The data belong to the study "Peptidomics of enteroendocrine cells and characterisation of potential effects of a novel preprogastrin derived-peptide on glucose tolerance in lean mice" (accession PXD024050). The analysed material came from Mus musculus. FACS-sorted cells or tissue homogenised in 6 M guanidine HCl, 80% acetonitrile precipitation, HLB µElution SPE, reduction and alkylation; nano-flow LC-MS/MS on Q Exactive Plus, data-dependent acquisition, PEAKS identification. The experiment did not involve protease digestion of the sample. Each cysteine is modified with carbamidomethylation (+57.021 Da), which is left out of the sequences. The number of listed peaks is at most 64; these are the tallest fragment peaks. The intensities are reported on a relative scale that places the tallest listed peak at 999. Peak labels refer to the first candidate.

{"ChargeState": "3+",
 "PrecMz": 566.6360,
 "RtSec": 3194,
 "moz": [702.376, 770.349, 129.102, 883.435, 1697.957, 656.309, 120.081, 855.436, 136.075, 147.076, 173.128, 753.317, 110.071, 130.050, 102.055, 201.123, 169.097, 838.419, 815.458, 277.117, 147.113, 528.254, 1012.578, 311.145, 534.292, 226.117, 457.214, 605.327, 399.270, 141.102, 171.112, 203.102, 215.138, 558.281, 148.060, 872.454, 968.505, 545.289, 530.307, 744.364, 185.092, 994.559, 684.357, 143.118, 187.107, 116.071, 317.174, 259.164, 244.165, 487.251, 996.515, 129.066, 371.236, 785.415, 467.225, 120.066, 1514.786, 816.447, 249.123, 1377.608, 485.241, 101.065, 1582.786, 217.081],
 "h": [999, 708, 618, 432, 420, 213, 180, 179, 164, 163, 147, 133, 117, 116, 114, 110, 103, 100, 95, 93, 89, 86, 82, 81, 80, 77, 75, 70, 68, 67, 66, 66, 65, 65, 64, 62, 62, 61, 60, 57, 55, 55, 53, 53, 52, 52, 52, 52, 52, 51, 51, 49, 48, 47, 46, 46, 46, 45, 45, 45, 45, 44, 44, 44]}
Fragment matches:
m/z 101.07: y2-NH3++
m/z 129.07: internal-GA
m/z 129.10: y1-H2O
m/z 141.10: internal-PA-CO
m/z 147.11: y1
m/z 169.10: internal-PA
m/z 201.12: y2-NH3
m/z 311.15: b3-H2O
m/z 457.21: b5
m/z 528.25: b6
m/z 534.29: y6
m/z 605.33: y7
m/z 656.31: b7
m/z 702.38: y8
m/z 753.32: b8-NH3
m/z 770.35: b8
m/z 815.46: y9
m/z 855.44: a9
m/z 883.44: b9
m/z 996.52: b10
Putative peptide: DGRGAAQNIIPASTGAAK
P(correct): 0.99
Error: +0.3 ppm | Matched intensity: 55% | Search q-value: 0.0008